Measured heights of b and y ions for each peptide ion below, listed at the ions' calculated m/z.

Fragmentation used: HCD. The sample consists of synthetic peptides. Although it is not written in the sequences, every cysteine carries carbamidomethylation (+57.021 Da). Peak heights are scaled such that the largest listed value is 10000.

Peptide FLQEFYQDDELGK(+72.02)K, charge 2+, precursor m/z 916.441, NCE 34
147.113|2632 <y1>
261.160|3745 <b2>
347.229|2429 <y2>
389.218|3545 <b3>
404.250|7949 <y3>
517.334|5020 <y4>
518.261|2207 <b4>
646.377|3020 <y5>
665.329|545 <b5>
761.404|4001 <y6>
876.431|6377 <y7>
1004.490|4553 <y8>
1071.478|387 <b8>
1167.553|10000 <y9>
1314.621|7363 <y10>
1443.664|5059 <y11>
1485.653|442 <b12>
1571.722|1273 <y12>

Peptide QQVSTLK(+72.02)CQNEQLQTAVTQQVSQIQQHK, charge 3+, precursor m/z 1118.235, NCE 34
257.124|5312 <b2>
284.172|4275 <y2>
356.193|2993 <b3>
540.289|5444 <y4>
653.373|3354 <y5>
868.464|10000 <y7>
967.532|5479 <y8>
1095.591|3818 <y9>
1324.697|5420 <y11>
1423.765|3479 <y12>
1494.802|2532 <y13>

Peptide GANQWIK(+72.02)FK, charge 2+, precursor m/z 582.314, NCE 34
129.066|2069 <b2>
147.113|2402 <y1>
243.109|4067 <b3>
294.181|5488 <y2>
371.167|797 <b4>
494.297|10000 <y3>
557.247|510 <b5>
607.381|7881 <y4>
670.331|136 <b6>
793.461|6489 <y5>
921.519|1129 <y6>
1035.562|856 <y7>

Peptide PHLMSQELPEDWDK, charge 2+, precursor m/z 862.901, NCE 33
147.113|937 <y1>
235.119|10000 <b2>
262.140|1134 <y2>
348.203|1692 <b3>
448.219|1611 <y3>
479.243|402 <b4>
563.246|1420 <y4>
566.276|415 <b5>
692.289|180 <y5>
694.334|254 <b6>
789.341|6475 <y6>
814.375|806 <y13^2>
823.377|1104 <b7>
902.425|1281 <y7>
936.461|1677 <b8>
1031.468|557 <y8>
1159.527|265 <y9>
1162.556|158 <b10>
1246.559|1472 <y10>
1277.583|546 <b11>
1377.599|2344 <y11>
1490.683|2078 <y12>

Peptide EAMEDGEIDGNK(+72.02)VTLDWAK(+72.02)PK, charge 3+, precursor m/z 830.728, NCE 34
147.113|5693 <y1>
201.087|3574 <b2>
244.166|10000 <y2>
332.127|875 <b3>
444.282|5815 <y3>
515.319|1919 <y4>
633.218|707 <b6>
701.398|3184 <y5>
762.261|1842 <b7>
816.425|3040 <y6>
875.345|774 <b8>
929.509|2385 <y7>
1030.557|7944 <y8>
1129.625|3560 <y9>
1161.436|923 <b11>

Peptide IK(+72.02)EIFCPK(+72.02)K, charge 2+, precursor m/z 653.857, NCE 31
147.113|6440 <y1>
314.207|7866 <b2>
347.229|1420 <y2>
352.205|517 <b5^2>
443.250|5938 <b3>
444.282|10000 <y3>
480.747|619 <b7^2>
556.334|530 <b4>
751.381|109 <y5>
864.465|64 <y6>